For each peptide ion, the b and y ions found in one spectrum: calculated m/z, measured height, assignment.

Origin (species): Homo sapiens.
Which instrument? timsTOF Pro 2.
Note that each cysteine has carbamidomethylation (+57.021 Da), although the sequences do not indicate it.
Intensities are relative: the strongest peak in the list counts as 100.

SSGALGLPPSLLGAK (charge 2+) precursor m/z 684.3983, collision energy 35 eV
685.424/100% "y7"
782.477/82% "y8"
1065.667/71% "y11"
586.320/61% "b7"
952.583/44% "y10"

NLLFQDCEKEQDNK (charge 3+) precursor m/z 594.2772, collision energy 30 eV
777.349/100% "y12 2+"
647.272/69% "y10 2+"
720.807/58% "y11 2+"
376.183/50% "y3"
633.284/49% "y5"
761.379/43% "y6"
504.241/23% "y4"
890.421/19% "y7"

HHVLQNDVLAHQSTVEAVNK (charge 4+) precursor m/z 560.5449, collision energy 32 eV
560.304/100% "y5"
556.788/78% "y10 2+"
374.194/72% "b3"
261.156/70% "y2"
528.783/64% "b9 2+"
308.172/63% "b5 2+"
592.307/59% "y11 2+"
812.918/55% "y15 2+"
698.383/52% "y13 2+"
275.125/51% "b2"
487.278/50% "b4"
740.376/50% "b13 2+"
472.241/47% "b8 2+"
755.897/45% "y14 2+"
648.849/43% "y12 2+"
488.259/42% "y9 2+"
659.372/36% "y6"
844.406/34% "b7"
790.900/29% "b14 2+"
431.261/29% "y4"
847.452/29% "y8"
943.474/27% "b8"
975.511/14% "y9"
615.336/12% "b5"

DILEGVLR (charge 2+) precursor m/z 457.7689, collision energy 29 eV
444.293/100% "y4"
229.118/35% "b2"
387.271/32% "y3"
573.336/29% "y5"
686.420/28% "y6"

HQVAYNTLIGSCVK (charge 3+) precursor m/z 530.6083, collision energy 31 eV
550.265/100% "y5"
814.384/76% "b7"
663.349/68% "y6"
300.150/61% "b5 2+"
722.356/46% "b13 2+"
266.125/40% "b2"
436.230/39% "b4"
599.294/39% "b5"
713.337/39% "b6"
407.696/38% "b7 2+"
365.193/35% "b3"
776.433/31% "y7"
493.244/28% "y4"
406.212/27% "y3"
246.181/25% "y2"
877.481/22% "y8"
991.524/18% "y9"
927.468/10% "b8"
520.780/6% "b9 2+"

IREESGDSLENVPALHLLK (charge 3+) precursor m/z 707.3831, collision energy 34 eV
396.261/100% "y7 2+"
791.514/84% "y7"
394.183/84% "b7 2+"
1133.668/73% "y10"
494.241/72% "b9 2+"
502.816/67% "y9 2+"
861.457/60% "y16 2+"
615.784/54% "b11 2+"
694.461/50% "y6"
665.318/42% "b12 2+"
987.474/42% "b9"
1230.560/41% "b11"
874.390/35% "b8"
787.358/34% "b7"
1116.517/22% "b10"
615.310/19% "b5"

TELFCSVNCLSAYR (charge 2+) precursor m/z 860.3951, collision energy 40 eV
231.098/100% "b2"
338.182/86% "y2"
344.182/77% "b3"
651.281/70% "b5"
491.250/57% "b4"
496.251/55% "y4"
883.409/55% "y7"
1229.540/48% "y10"
837.381/40% "b7"
769.366/40% "y6"
982.477/40% "y8"
609.336/37% "y5"
951.424/34% "b8"
1376.609/34% "y11"
1069.510/31% "y9"
409.219/30% "y3"
1111.455/27% "b9"
1311.571/25% "b11"
738.313/21% "b6"
1489.693/20% "y12"

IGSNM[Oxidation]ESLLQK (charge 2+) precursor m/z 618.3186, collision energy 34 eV
501.340/100% "y4"
588.372/50% "y5"
717.414/44% "y6"
258.145/43% "b3"
372.188/39% "b4"
1065.525/32% "y9"
1122.546/32% "y10"
519.223/31% "b5"
961.466/29% "b9"
275.171/27% "y2"
648.266/24% "b6"
864.450/24% "y7"
388.255/24% "y3"
848.382/22% "b8"
978.492/18% "y8"

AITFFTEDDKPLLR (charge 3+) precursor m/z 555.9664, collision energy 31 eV
498.340/100% "y4"
617.327/38% "y10 2+"
690.862/37% "y11 2+"
543.793/36% "y9 2+"
1086.579/33% "y9"
286.176/30% "b3"
401.287/28% "y3"
741.462/26% "y6"
741.385/23% "y12 2+"
626.435/23% "y5"
856.489/23% "y7"
985.531/20% "y8"
1233.647/14% "y10"
746.390/1% "b13 2+"

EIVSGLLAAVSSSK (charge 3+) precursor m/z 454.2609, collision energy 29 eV
507.277/100% "y5"
649.352/64% "y7"
599.340/48% "b6"
408.209/44% "y4"
486.256/42% "b5"
762.436/34% "y8"
578.314/31% "y6"